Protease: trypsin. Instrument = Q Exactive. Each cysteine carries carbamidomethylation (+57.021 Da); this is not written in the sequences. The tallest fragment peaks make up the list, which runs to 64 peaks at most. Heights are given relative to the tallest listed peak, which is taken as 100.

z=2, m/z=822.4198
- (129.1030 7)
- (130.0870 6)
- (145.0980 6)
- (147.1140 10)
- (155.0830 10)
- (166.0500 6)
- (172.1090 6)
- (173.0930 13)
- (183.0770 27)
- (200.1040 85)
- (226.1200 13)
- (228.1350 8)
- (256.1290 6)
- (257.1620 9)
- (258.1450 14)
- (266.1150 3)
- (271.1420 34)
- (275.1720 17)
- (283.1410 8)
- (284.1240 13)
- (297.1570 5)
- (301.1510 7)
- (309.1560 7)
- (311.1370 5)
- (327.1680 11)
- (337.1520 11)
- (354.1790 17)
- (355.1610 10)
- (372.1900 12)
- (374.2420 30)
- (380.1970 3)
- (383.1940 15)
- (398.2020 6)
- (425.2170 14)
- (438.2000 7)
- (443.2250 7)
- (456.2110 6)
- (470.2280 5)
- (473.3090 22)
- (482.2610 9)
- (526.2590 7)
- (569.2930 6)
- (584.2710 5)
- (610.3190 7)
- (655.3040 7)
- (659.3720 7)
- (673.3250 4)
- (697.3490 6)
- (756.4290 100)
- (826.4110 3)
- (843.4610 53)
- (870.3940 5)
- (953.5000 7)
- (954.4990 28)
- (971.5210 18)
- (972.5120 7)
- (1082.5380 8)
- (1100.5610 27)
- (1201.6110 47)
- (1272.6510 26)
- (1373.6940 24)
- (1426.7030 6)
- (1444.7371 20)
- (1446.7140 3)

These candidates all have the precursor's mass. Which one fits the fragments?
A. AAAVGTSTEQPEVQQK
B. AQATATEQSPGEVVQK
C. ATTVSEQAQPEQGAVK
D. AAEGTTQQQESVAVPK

Pick B, AQATATEQSPGEVVQK.

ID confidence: 0.99
Identified fragments:
- 147.1140: y1 +K
- 275.1720: y2 +Q
- 374.2420: y3 +V
- 473.3090: y4 +V
- 659.3720: y6 +GE
- 756.4290: y7 +P
- 843.4610: y8 +S
- 971.5210: y9 +Q
- 1100.5610: y10 +E
- 1201.6110: y11 +T
- 1272.6510: y12 +A
- 1373.6940: y13 +T
- 1444.7371: y14 +A
- 200.1040: b2 +AQ
- 271.1420: b3 +A
- 372.1900: b4 +T
- 443.2250: b5 +A
- 673.3250: b7 +TE
- 129.1030: y1-H2O
- 130.0870: y1-NH3
- 257.1620: y2-H2O
- 258.1450: y2-NH3
- 953.5000: y9-H2O
- 954.4990: y9-NH3
- 183.0770: b2-NH3
- 354.1790: b4-H2O
- 355.1610: b4-NH3
- 425.2170: b5-H2O
- 526.2590: b6-H2O
- 655.3040: b7-H2O
- 870.3940: b9-H2O
- 172.1090: a2
- 145.0980: AT-CO internal
- 155.0830: PG internal
- 173.0930: AT internal
- 228.1350: VQ internal
- 266.1150: PGE-H2O internal
- 283.1410: QAT-H2O internal
- 284.1240: PGE internal
- 301.1510: QAT internal
- 383.1940: PGEV internal
- 482.2610: PGEVV internal
- 610.3190: PGEVVQ internal